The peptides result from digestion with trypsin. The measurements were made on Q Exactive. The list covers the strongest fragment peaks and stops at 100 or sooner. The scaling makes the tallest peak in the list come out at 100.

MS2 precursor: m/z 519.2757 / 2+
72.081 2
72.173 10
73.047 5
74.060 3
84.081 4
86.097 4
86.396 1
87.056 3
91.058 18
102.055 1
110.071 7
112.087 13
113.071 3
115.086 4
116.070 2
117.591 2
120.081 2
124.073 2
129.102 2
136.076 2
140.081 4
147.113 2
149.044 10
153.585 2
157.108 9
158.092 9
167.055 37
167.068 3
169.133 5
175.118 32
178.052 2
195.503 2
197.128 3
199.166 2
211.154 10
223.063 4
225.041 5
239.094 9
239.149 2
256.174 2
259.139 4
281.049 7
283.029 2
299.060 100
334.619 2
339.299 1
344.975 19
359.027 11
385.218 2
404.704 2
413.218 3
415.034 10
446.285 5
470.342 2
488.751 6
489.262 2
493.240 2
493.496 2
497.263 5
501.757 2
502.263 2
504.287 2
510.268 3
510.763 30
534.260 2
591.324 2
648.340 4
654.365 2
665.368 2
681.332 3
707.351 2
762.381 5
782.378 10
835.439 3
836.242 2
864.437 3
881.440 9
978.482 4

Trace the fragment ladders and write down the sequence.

The precursor, m/z 519.2757 with charge state 2+, has neutral mass 1036.537 Da.

In the y series, reading runs from the C-terminus and begins at water plus a proton (19.018):
y1 175.118: +156.100 = R
y(n) 534.260: +359.142 = a gap, left open
y(n) 681.332: +147.072 = F
y(n) 782.378: +101.046 = T
y(n) 881.440: +99.062 = V
Difference between MH+ and the last y ion: 156.10 = R

b ions in order from the N-terminus, measured from a proton (1.007):
b2 256.174: +255.167 = possibly R + V (order not shown)
b4 504.287: +248.113 = possibly F + T (order not shown)
b5 591.324: +87.037 = S
b6 648.340: +57.016 = G
b7 762.381: +114.041 = N
The last b ion falls 257.15 short of MH+ minus water, which corresponds to possibly E + K, or R + T (order not shown)

From b 762.381, y 175.118 and the neutral mass: 101.05 = T

matched_peptide = RVTFSGNTR; calculated_mass = 1036.541 Da.

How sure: confident
Fragment assignments:
175.118,y1
534.260,y5
681.332,y6
782.378,y7
881.440,y8
256.174,b2
504.287,b4
591.324,b5
648.340,b6
762.381,b7
157.108,y1-H2O
158.092,y1-NH3
259.139,y2-NH3
864.437,y8-NH3
239.149,b2-NH3
510.268,precursor-H2O^2+
510.763,precursor-NH3^2+
72.081,Imm-V
74.060,Imm-T
87.056,Imm-N
112.087,Imm-R-NH3
120.081,Imm-F